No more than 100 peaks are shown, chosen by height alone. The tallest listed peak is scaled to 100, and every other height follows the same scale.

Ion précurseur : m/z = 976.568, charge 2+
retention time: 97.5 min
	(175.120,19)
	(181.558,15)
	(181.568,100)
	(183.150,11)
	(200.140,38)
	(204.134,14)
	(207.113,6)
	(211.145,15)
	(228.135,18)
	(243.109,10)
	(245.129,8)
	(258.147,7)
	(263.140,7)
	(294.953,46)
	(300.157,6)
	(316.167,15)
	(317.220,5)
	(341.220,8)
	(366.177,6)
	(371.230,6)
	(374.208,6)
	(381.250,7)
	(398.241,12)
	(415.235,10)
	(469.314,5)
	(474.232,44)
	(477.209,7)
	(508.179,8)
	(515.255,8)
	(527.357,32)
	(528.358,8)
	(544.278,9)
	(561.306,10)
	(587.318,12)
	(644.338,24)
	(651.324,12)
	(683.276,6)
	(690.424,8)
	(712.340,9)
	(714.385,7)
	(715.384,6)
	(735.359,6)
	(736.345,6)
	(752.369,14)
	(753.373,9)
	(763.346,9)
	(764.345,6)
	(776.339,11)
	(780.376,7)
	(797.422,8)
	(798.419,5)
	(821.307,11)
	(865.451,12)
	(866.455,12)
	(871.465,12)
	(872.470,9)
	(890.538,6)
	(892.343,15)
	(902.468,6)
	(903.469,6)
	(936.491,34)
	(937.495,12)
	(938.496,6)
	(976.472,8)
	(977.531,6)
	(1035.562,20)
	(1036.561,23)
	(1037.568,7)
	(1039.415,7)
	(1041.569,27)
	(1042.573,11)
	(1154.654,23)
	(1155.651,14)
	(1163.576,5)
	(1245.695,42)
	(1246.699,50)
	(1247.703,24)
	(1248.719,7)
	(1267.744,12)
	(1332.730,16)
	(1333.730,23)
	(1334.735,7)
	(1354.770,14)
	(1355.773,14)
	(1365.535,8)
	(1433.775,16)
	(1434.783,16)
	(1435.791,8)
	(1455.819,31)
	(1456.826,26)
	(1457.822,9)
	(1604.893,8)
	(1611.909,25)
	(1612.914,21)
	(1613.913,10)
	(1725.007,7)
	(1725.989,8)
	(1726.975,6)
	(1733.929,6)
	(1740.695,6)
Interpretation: NILGVTSLIK(+42.01)NLGLPSDR (0.99)
Formula: C86H150N24O27
Monoisotopic mass: 1951.1102 Da
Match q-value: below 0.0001
Source protein: Ribonuclease P/MRP protein subunit RPP1 (RPP1, P38786)
Assignments: 474.232 [y4]; 200.140 [a2]; 1455.819 [y13]; 1041.569 [y9]; 1456.826 [y13 isotope]; 1611.909 [y15]; 644.338 [y6]; 1154.654 [y10]; 1612.914 [y15 isotope]; 175.120 [y1]; 228.135 [b2]; 1355.773 [y12 isotope]; 1155.651 [y10 isotope]; 1354.770 [y12]; 398.241 [b4]; 587.318 [y5]; 1267.744 [y11]; 871.465 [y8]; 1042.573 [y9 isotope]; 1613.913 [y15 2nd isotope]; 872.470 [y8 isotope]; 1457.822 [y13 2nd isotope]; 341.220 [b3]; 1725.007 [y16]; 258.147 [GVT internal]; 381.250 [LGLP internal]; 371.230 [LGVT internal]

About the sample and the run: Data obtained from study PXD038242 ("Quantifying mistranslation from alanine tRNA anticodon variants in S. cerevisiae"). The sample was obtained from Saccharomyces cerevisiae. Recorded for this sample: material: cells; medium: medium lacking leucine and uracil. Digestion enzyme: trypsin. The instrument was Orbitrap Eclipse, and the fragmentation method was HCD.